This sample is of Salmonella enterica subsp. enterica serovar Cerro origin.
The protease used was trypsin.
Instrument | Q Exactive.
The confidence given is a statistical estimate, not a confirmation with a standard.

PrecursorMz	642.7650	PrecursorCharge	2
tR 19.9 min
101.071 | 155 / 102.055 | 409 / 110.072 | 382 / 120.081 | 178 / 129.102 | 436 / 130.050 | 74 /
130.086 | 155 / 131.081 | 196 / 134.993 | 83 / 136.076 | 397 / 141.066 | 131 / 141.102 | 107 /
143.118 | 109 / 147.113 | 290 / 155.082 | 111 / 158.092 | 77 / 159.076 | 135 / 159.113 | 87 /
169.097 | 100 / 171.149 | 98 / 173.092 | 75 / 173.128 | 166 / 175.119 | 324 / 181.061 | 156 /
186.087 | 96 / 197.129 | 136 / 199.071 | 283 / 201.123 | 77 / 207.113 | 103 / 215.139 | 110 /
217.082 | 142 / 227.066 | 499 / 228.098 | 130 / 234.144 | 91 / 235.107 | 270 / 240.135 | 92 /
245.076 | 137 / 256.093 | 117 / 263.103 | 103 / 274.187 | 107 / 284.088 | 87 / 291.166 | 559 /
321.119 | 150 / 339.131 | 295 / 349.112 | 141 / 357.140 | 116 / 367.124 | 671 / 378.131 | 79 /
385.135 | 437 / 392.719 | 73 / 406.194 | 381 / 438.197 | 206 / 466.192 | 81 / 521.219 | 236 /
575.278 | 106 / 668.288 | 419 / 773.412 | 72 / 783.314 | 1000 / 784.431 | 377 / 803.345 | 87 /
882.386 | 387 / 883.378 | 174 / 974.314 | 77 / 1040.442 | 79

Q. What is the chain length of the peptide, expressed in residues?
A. 12 residues long.

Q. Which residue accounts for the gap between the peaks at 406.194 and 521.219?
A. gap=115.025; residue=aspartate (D); residue mass=115.027

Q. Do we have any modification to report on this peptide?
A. No, none.

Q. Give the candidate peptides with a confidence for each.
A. {"EDGTVDFDDGSK": "99%"}

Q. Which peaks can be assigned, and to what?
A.
| m/z | ion |
|---|---|
| 147.113 | y1+ |
| 234.144 | y2+ |
| 291.166 | y3+ |
| 406.194 | y4+ |
| 521.219 | y5+ |
| 668.288 | y6+ |
| 783.314 | y7+ |
| 882.386 | y8+ |
| 245.076 | b2+ |
| 129.102 | y1-H2O+ |
| 130.086 | y1-NH3+ |
| 227.066 | b2-H2O+ |
| 284.088 | b3-H2O+ |
| 385.135 | b4-H2O+ |
| 102.055 | a1+ |
| 217.082 | a2+ |
| 131.081 | GT-CO internal |
| 141.066 | GT-H2O internal |
| 159.076 | GT internal |
| 173.128 | TV-CO internal |
| 201.123 | TV internal |
| 235.107 | DF-CO internal |
| 263.103 | DF internal |
| 378.131 | DFD internal |
| 120.081 | imm F |

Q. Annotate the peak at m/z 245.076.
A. m/z 245.076 is due to b2+, that is, the first 2 residues (ED), charge 1+.

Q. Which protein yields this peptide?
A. Phosphoenolpyruvate carboxykinase (ATP) (pckA, P41033, Salmonella typhimurium), residues 316 to 327; number of other genes with the same peptide: 5.

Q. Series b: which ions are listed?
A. b2.

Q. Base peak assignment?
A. That peak, m/z 783.314, is y7+: the last 7 residues (DFDDGSK), charge 1+.